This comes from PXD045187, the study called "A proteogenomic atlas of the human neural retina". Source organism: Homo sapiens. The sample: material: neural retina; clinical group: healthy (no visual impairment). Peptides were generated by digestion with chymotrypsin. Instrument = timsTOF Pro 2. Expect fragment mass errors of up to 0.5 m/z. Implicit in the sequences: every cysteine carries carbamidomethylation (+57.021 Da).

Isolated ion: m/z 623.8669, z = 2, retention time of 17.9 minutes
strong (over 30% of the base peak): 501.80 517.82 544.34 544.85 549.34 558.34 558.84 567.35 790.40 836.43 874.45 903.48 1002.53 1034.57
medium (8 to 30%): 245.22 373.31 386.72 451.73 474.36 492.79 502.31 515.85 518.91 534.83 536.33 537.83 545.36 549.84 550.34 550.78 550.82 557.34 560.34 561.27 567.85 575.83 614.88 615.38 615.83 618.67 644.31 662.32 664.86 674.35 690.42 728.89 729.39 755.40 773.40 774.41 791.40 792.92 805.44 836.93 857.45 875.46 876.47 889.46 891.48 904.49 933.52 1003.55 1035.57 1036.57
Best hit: IVTKDSETKLL
Probability: 0.99
Alternatives: none
Modified residues: none
Chemical formula: C55H99N13O19
Mass error: +1.0 ppm
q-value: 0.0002
Source protein: Phosphopantothenate--cysteine ligase (PPCS, Q9HAB8)
Neutral mass: 1245.719 Da
Matched peaks: [(245.22, "y2"), (373.31, "y3"), (474.36, "y4"), (501.80, "b9^2"), (517.82, "y9^2"), (557.34, "b5"), (558.34, "b10^2 or y10-18^2"), (567.35, "y10^2"), (614.88, "precursor-18^2"), (644.31, "b6"), (690.42, "y6"), (755.40, "b7-18"), (773.40, "b7"), (805.44, "y7"), (857.45, "b8-17"), (874.45, "b8"), (875.46, "b8+i"), (933.52, "y8"), (1002.53, "b9"), (1003.55, "b9+i"), (1034.57, "y9"), (1035.57, "y9+i")]